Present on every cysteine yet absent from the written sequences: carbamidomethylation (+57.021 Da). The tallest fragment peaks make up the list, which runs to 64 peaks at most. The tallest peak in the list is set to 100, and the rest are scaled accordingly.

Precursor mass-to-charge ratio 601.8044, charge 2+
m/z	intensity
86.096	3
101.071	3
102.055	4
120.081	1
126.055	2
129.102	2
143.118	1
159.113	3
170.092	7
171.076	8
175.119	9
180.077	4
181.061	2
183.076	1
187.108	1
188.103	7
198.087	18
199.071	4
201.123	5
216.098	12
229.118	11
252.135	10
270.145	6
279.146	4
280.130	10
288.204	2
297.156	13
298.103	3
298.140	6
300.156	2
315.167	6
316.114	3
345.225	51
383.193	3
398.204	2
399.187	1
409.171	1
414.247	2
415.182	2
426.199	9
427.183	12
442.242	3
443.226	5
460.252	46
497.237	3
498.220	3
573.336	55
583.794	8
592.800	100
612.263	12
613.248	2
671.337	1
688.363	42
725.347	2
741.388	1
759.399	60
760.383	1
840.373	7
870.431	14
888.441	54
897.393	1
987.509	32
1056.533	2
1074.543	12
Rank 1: DIQSADVGEIR [low, 60%] / DISQADVGEIR [low, 40%]
The peaks leave doubt about the order of one residue pair.
Measured neutral mass: 1201.594 Da
Marked peaks, taking the likeliest candidate: imm L/I at 86.096, imm Q at 101.071, imm E at 102.055, y1 at 175.119, QS-CO internal at 188.103, QS-H2O internal at 198.087, a2 at 201.123, QS internal at 216.098, b2 at 229.118, y2 at 288.204, GEI internal at 300.156, b4-H2O at 426.199, b4-NH3 at 427.183, b5-H2O at 497.237, b5-NH3 at 498.220, y5 at 573.336, parent-H2O++ at 592.800, b6-H2O at 612.263, b6-NH3 at 613.248, y6-NH3 at 671.337, y6 at 688.363, y7-H2O at 741.388, y7 at 759.399, b9-H2O at 897.393

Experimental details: Sampled organism(s): Lathyrus oleraceus. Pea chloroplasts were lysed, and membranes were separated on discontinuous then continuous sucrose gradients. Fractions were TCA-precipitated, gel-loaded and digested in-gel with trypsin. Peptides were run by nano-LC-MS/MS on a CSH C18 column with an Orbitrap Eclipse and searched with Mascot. Conditions of this sample: material: chloroplast membrane fraction; extract: sucrose gradient membrane fraction, in-gel tryptic digest. Digest: trypsin. Analysis was carried out on Orbitrap Eclipse.